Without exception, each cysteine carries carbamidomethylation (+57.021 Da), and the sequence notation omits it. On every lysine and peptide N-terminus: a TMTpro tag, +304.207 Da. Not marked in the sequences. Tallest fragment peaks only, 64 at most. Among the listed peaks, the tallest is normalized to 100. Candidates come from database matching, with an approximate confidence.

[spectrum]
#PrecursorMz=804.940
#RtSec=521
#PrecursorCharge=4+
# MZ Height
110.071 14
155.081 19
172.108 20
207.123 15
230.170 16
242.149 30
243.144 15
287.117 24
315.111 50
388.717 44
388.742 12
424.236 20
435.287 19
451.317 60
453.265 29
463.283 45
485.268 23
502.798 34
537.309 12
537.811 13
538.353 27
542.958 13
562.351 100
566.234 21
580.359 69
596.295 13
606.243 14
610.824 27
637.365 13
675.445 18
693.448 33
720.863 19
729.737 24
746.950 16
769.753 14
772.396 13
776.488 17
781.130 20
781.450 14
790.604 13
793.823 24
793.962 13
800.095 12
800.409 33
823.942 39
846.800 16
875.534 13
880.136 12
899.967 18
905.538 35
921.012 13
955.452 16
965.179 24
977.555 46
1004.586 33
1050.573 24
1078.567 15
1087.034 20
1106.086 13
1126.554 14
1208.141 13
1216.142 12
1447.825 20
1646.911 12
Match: SAVLQPGCPSVGIPHSGYVNAQLEK
Assignment confidence: 0.90
Competing matches: nothing close
PTMs: only the fixed ones
Explained intensity: 33%
Source protein: Vacuolar protein sorting-associated protein 18 homolog (VPS18, Q9P253)
Residues: 15-39
Taxon: Homo sapiens
Precursor neutral mass: 3215.731 Da
Order not fixed by the main ion series: S1-A2, Q5-C8, P9-I13, P14-V19, N20-Q22
Ion assignments:
ion	m/z
y1	451.317
y2	580.359
y3	693.448
y12	1646.911
y12^2	823.942
y17^2	1050.573
b2	463.283
b3	562.351
b4	675.445
b19^2	1106.086
a2	435.287
internal PGC	315.111
immonium H	110.071

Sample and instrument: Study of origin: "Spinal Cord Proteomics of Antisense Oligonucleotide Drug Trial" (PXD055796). The analysed material came from Homo sapiens. Enzyme: trypsin. Setup: Orbitrap Astral, HCD.